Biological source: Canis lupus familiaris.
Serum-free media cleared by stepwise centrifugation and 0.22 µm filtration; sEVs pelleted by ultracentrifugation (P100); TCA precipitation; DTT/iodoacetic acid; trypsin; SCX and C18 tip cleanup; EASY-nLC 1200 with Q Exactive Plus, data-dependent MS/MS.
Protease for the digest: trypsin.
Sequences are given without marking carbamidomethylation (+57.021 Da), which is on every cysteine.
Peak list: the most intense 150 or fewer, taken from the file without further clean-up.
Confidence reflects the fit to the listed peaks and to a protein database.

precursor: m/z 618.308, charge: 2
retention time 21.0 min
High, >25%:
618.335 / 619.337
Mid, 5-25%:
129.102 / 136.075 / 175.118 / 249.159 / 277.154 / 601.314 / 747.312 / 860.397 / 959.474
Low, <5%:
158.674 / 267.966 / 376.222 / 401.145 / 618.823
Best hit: YIVLHDTCSK
Probability correct: 90%
Calculated monoisotopic mass: 1234.6016 Da | Explained intensity: 36% | Bond coverage: 3 of 9 | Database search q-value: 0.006 | Protein: Collagen type V alpha 2 chain (COL5A2, A0A8C0N620) | Precursor neutral mass: 1234.601 Da
Peaks accounted for: 129.102 y1-H2O, 136.075 imm Y, 249.159 a2, 277.154 b2, 376.222 b3, 747.312 y6, 860.397 y7, 959.474 y8